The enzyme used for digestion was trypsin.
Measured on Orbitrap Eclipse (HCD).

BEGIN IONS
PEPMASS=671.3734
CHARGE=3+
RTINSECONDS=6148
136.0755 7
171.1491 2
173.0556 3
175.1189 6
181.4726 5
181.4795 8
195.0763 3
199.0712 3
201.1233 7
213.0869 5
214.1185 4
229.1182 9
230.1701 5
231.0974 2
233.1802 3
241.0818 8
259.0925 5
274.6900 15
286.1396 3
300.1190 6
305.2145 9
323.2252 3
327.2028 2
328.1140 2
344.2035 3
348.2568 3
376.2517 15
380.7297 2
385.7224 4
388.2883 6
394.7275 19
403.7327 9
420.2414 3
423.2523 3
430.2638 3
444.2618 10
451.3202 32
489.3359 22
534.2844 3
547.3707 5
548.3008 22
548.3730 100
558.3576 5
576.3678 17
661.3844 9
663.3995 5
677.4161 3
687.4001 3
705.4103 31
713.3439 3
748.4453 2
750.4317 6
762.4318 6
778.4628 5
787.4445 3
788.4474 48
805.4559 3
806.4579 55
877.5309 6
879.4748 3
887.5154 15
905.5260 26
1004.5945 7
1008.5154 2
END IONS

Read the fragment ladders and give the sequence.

Charge 3+ and m/z 671.3734 put the neutral mass of the precursor at 2011.098 Da.

Take water plus a proton (19.018) as the start and read the y series from the C-terminus:
y1 451.3202: +432.3024 = K(+304.21)
y2 548.3730: +97.0528 = P
y3 663.3995: +115.0265 = D
y4 750.4317: +87.0322 = S
y5 879.4748: +129.0431 = E
y6 1008.5154: +129.0406 = E
Intact peptide (MH+) less the final y ion: 1003.59 = a gap (residues unknown)

The b-ion series, read from the N-terminus, with a start of 1.007 (one proton):
b1 376.2517: +375.2444 = A with the terminal +304.21
b2 489.3359: +113.0842 = L/I
b3 576.3678: +87.0319 = S
b4 705.4103: +129.0425 = E
b5 806.4579: +101.0476 = T
b6 905.5260: +99.0681 = V
b7 1004.5945: +99.0685 = V

Peptide: (+304.21)-ALSETVVEESDPK(+304.21) | calculated mass: 2011.097 Da. The masses do not tell L from I, so that choice is not read from the ladders.

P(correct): 0.99
Fragment matches: 548.3730 (y2), 806.4579 (b5), 788.4474 (b5-H2O), 451.3202 (y1), 705.4103 (b4), 905.5260 (b6), 489.3359 (b2), 576.3678 (b3), 274.6900 (y2++), 887.5154 (b6-H2O), 376.2517 (b1), 229.1182 (internal VE), 305.2145 (whole tag), 241.0818 (internal EE-H2O), 201.1233 (internal LS), 1004.5945 (b7), 300.1190 (internal SDP), 750.4317 (y4), 877.5309 (a6), 558.3576 (b3-H2O), 259.0925 (internal EE), 778.4628 (a5), 663.3995 (y3), 213.0869 (internal DP), 677.4161 (a4), 348.2568 (a1), 687.4001 (b4-H2O), 879.4748 (y5), 1008.5154 (y6), 231.0974 (internal ET)